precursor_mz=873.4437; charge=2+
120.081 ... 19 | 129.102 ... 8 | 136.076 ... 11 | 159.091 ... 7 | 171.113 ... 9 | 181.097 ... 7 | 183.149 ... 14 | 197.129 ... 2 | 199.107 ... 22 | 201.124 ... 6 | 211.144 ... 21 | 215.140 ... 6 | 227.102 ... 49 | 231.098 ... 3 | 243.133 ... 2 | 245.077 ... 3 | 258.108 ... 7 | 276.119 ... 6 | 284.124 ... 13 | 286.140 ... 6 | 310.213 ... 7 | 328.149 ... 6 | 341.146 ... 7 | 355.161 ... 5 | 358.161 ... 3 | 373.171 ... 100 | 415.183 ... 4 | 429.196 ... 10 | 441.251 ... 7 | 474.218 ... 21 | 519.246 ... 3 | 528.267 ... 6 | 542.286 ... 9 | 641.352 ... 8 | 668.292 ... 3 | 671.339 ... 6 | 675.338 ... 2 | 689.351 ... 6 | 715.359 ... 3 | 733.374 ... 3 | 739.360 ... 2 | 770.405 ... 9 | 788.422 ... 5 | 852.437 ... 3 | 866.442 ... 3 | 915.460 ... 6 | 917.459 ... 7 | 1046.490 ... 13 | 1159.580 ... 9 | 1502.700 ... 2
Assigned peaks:
m/z 276.119: y3
m/z 373.171: y4
m/z 474.218: y5
m/z 171.113: b2
m/z 286.140: b3
m/z 415.183: b4
m/z 528.267: b5
m/z 641.352: b6
m/z 788.422: b7
m/z 917.459: b8
m/z 1046.490: b9
m/z 1159.580: b10
m/z 258.108: y3-H2O
m/z 355.161: y4-H2O
m/z 770.405: b7-H2O
m/z 181.097: int(TP-H2O)
m/z 197.129: int(LT-H2O)
m/z 199.107: int(TP)
m/z 215.140: int(LT)
m/z 227.102: int(PE)
m/z 243.133: int(EL)
m/z 245.077: int(DE)
m/z 284.124: int(PEG)
m/z 328.149: int(TPE)
m/z 358.161: int(DEL)
m/z 429.196: int(ADEL)
m/z 519.246: int(LFEE)
m/z 120.081: Imm-F
Peptide matches:
1. VADELLFEELLTPEGA (confidence 99%)
PTMs: none | Share of listed intensity explained: 72% | Cleavages seen: 12 of 15 | Organism: Mus musculus | Neutral mass: 1744.873 Da | Termini: one end was not made by the enzyme | Stretches of unproven order: V1-A2, E14-A16

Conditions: Species sampled: Mus musculus. Proteolysis: trypsin. What were the spectra measured on? Q Exactive.